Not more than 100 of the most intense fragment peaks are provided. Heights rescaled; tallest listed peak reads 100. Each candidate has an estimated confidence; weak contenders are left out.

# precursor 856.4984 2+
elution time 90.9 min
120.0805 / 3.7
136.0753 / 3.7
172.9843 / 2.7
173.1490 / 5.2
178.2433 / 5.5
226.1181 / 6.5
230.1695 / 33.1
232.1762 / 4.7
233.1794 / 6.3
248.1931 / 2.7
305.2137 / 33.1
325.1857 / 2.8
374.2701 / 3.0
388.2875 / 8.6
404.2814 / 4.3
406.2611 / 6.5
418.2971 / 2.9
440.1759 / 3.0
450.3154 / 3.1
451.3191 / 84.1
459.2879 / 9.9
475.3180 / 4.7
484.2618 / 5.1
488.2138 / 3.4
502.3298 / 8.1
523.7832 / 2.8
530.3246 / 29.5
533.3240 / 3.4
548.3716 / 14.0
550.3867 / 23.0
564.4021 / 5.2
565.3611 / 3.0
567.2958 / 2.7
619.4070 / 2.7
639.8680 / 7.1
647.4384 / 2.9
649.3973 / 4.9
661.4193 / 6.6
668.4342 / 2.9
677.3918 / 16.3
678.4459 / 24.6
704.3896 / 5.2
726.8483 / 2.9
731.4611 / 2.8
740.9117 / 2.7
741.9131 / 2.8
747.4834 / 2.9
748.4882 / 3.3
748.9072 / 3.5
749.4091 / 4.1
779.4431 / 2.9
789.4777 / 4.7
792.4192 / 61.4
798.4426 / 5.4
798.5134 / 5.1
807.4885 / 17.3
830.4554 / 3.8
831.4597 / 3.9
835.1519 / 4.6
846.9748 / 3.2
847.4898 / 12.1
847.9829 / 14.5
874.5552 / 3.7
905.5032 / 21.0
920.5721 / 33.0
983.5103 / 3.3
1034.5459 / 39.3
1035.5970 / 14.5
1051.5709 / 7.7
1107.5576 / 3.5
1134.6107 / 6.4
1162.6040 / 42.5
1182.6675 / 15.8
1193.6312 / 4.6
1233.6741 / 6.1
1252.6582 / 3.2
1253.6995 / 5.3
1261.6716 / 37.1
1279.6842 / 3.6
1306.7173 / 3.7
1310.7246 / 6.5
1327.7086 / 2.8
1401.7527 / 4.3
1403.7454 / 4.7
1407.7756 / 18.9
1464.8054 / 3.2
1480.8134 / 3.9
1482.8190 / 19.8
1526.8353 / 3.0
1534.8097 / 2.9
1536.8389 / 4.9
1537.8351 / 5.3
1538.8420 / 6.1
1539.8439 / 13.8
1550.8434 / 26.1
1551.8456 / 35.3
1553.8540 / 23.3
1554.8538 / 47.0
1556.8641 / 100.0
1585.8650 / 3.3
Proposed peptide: (tmtpro)-PGAFDLEQVK(tmtpro)
Probability correct: 90%
Close rivals: (tmtpro)-IVC(cam)DLIENK(tmtpro) [5%]
PTMs: a TMTpro tag on the N-terminus and a TMTpro tag on K10; Elemental formula: C66[13C]14H128N14[15N]4O22; Monoisotopic mass: 1710.9802 Da; Error: +1.2 ppm; Intensity explained: 50%; Backbone bonds with an ion: 9 of 9; Stretches of unproven order: none
Annotation, taking the likeliest candidate:
mz,ion
120.0805,imm F
305.2137,cleaved tag
374.2701,a1
451.3191,y1
459.2879,b2
502.3298,a3
530.3246,b3
550.3867,y2
649.3973,a4
661.4193,y3-NH3
677.3918,b4
678.4459,y3
789.4777,y4-H2O
792.4192,b5
807.4885,y4
847.4898,p-H2O++
847.9829,p-NH3++
905.5032,b6
920.5721,y5
1034.5459,b7
1035.5970,y6
1134.6107,a8
1162.6040,b8
1182.6675,y7
1233.6741,a9
1253.6995,y8
1261.6716,b9
1310.7246,y9

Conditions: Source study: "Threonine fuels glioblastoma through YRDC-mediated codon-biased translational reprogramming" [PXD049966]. The sample analysed here came from Homo sapiens. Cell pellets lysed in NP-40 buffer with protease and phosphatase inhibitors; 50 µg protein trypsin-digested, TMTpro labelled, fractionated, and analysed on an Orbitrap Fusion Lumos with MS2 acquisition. Sample conditions: strain: GSC456; material: glioblastoma stem cells; health: glioblastoma; fraction: 04. Digestion: trypsin. Acquired on Orbitrap Fusion Lumos with HCD.